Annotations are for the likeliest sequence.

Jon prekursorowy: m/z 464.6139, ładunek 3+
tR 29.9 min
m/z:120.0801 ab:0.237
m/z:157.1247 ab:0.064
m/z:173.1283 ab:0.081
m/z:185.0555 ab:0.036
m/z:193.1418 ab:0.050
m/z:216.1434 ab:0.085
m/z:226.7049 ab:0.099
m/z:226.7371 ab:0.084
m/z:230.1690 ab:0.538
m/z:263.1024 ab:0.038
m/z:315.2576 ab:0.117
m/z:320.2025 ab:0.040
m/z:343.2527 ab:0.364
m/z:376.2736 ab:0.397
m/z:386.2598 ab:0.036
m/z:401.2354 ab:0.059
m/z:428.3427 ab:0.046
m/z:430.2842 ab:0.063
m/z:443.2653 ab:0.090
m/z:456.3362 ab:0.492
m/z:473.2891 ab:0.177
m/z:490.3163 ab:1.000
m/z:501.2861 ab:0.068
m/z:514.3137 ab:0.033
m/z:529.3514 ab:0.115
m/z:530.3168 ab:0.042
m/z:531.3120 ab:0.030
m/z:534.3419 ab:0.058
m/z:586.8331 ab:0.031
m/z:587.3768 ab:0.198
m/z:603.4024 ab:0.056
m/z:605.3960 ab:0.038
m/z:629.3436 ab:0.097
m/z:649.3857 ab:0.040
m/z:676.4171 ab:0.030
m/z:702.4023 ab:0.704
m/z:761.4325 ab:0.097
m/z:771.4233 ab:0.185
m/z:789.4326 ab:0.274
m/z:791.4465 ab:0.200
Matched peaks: y1 +K(tmt) at 376.27, y2 +N at 490.32, y3 +I at 603.40, b1 +(tmt)-L at 343.25, b2 +I at 456.34, b3 +M at 587.38, b4 +D at 702.40, b5 +S at 789.43, y2-NH3 at 473.29, b5-H2O at 771.42, a1 at 315.26, a2 at 428.34, a5 at 761.43, tag ion at 230.17
Suggested sequence: (tmt)-LIMDSINK(tmt) (confidence 0.99)
Modified residues: a TMT 6/10/11-plex tag on the N-terminus and a TMT 6/10/11-plex tag on K8; Calculated mass: 1390.8260 Da; Intensity explained: 72%; Bonds covered: 7 of 7; Residues whose order the peaks leave open: none

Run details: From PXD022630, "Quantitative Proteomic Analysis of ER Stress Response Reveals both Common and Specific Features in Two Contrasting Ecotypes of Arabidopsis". The sample analysed here came from Arabidopsis thaliana. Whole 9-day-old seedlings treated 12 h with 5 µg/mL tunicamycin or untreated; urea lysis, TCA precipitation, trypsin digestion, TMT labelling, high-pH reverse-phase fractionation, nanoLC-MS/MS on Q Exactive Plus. Sample conditions: material: whole seedlings. The proteins underwent trypsin digestion. The fragments were produced by HCD.